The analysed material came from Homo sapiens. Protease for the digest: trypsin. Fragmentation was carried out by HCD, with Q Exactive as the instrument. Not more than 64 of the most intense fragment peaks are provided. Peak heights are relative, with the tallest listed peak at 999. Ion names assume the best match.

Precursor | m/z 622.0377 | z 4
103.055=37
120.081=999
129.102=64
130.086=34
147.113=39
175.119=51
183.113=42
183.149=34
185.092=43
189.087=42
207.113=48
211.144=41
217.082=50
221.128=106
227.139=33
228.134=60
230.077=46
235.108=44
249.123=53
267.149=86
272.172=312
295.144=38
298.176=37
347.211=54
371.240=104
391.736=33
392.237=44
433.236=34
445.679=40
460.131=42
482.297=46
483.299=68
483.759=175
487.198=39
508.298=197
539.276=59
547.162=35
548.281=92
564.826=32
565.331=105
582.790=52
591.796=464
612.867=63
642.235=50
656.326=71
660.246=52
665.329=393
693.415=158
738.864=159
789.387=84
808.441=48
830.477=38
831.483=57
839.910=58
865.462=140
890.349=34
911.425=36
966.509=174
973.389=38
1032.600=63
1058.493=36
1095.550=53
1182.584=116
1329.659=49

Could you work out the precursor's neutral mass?
Neutral mass: 2484.122 Da; formula: (m/z − 1.00728) × 4.

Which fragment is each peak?
- y1 +R, 175.119
- y2 +P, 272.172
- y3 +V, 371.240
- y4 +H, 508.298
- y6 +GK, 693.415
- y6++, 347.211
- y7 +N(+0.98), 808.441
- y8 +G, 865.462
- y8++, 433.236
- y9 +T, 966.509
- y9++, 483.759
- y10 +E, 1095.550
- y10++, 548.281
- y11 +S, 1182.584
- y11++, 591.796
- y12 +F, 1329.659
- y12++, 665.329
- y13++ +F, 738.864
- y14++ +T, 789.387
- y15++ +T, 839.910
- b2 +IN, 228.134
- b6, 660.246
- y10-H2O++, 539.276
- y11-H2O++, 582.790
- y12-H2O++, 656.326
- b6-H2O, 642.235
- b8-H2O, 890.349
- internal-SE-CO, 189.087
- internal-SF-CO, 207.113
- internal-SE, 217.082
- internal-FT-CO, 221.128
- internal-ND, 230.077
- internal-SF, 235.108
- internal-FT, 249.123
- internal-FF-CO, 267.149
- internal-FF, 295.144
- internal-NDDD, 460.131
- F immonium, 120.081

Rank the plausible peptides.
  INDDDSFTTFFSETGN(+0.98)GKHVPR (prob. 0.99)

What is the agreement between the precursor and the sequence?
The mass error is +0.9 ppm, as the calculated m/z is 622.0371.

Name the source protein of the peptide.
Tubulin alpha-8 chain (TUBA8, Q9NY65), residues 43 to 64.

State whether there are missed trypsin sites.
No cut occurred after K18, so the count is 1.

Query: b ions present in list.
b2 and b6.